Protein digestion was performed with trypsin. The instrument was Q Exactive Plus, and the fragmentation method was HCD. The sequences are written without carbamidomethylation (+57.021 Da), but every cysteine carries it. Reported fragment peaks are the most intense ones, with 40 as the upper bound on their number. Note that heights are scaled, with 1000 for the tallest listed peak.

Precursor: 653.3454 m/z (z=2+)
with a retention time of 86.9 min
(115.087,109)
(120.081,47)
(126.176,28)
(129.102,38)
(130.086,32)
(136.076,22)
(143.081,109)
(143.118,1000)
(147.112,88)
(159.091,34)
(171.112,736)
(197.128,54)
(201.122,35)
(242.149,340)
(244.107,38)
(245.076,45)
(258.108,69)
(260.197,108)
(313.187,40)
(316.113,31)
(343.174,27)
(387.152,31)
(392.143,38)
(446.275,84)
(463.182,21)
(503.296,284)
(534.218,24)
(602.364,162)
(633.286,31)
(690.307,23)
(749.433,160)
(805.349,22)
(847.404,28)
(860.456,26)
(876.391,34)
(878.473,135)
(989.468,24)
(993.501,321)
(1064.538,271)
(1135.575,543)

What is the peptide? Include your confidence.
1. AVAADEFVGWLK - firm

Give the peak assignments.
* 115.087 = internal AA-CO
* 120.081 = imm. F
* 129.102 = y1-H2O
* 130.086 = y1-NH3
* 143.081 = internal AA
* 143.118 = a2
* 147.112 = y1
* 159.091 = imm. W
* 171.112 = b2
* 242.149 = b3
* 244.107 = internal GW
* 245.076 = internal DE
* 258.108 = internal AAD
* 260.197 = y2
* 313.187 = b4
* 316.113 = internal ADE
* 343.174 = internal VGW
* 387.152 = internal AADE
* 392.143 = internal DEF
* 446.275 = y3
* 463.182 = internal ADEF
* 503.296 = y4
* 602.364 = y5
* 749.433 = y6
* 878.473 = y7
* 993.501 = y8
* 1064.538 = y9
* 1135.575 = y10

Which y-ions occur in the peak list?
y1, y2, y3, y4, y5, y6, y7, y8, y9 and y10.

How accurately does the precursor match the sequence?
Using the theoretical m/z of 653.3455, one obtains an error of -0.2 ppm.

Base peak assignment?
m/z 143.118 is assigned as a2, that is, the first 2 residues (AV), charge 1+, minus CO.

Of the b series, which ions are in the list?
b2, b3 and b4.